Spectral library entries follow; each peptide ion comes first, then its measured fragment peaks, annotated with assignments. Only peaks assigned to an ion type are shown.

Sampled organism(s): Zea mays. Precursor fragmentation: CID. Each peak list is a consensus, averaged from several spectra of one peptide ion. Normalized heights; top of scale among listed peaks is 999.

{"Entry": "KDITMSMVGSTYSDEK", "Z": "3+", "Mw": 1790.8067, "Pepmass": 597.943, "peak_list": [[276.149, 48, "y2"], [440.240, 32, "b4-H2O"], [458.257, 63, "b4"], [478.206, 168, "y4"], [571.284, 36, "b5-H2O"], [589.292, 157, "b5"], [641.267, 350, "y5"], [658.313, 275, "b6-H2O"], [676.323, 555, "b6"], [742.312, 248, "y6"], [779.367, 80, "a7"], [789.352, 214, "b7-H2O"], [807.362, 725, "b7"], [811.343, 55, "y7-H2O"], [829.348, 253, "y7"], [868.358, 151, "y8-H2O"], [886.367, 999, "y8"], [906.431, 92, "b8"], [963.452, 72, "b9"], [985.428, 187, "y9"], [1050.483, 28, "b10"]]}
Posterior probability: 99%